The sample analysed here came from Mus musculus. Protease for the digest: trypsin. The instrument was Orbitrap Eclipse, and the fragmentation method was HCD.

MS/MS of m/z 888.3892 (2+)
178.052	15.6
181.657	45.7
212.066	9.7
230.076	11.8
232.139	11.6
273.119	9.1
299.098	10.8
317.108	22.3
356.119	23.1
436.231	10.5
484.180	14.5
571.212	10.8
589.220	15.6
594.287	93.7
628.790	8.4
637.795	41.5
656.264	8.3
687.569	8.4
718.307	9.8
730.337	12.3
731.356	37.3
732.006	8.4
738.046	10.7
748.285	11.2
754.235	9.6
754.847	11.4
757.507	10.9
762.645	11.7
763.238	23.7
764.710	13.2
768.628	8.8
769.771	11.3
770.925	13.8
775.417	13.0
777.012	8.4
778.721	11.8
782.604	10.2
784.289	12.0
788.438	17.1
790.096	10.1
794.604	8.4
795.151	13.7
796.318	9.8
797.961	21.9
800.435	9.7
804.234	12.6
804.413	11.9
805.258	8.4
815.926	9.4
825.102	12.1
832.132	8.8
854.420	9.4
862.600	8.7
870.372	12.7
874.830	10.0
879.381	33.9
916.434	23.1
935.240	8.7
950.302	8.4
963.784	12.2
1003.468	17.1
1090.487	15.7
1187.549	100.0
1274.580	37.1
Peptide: (+27.99)-GSGSGQSPSSGQHGTGFGR
Certainty: uncertain
Next best: GS(+27.99)GSGQSPSSGQHGTGFGR (outside chance)
The peaks do not settle the modification site.
Observed mass: 1774.764 Da
Peaks accounted for (first sequence):
212.066	b3-H2O
230.076	b3
232.139	y2
273.119	int(SGQ)
299.098	b4-H2O
317.108	b4
356.119	b5-H2O
436.231	y4
484.180	b6-H2O
571.212	b7-H2O
589.220	b7
594.287	y12 2+
628.790	y13-H2O 2+
637.795	y13 2+
730.337	y15 2+
731.356	y7
879.381	precursor-H2O 2+
916.434	y9
1003.468	y10
1090.487	y11
1187.549	y12
1274.580	y13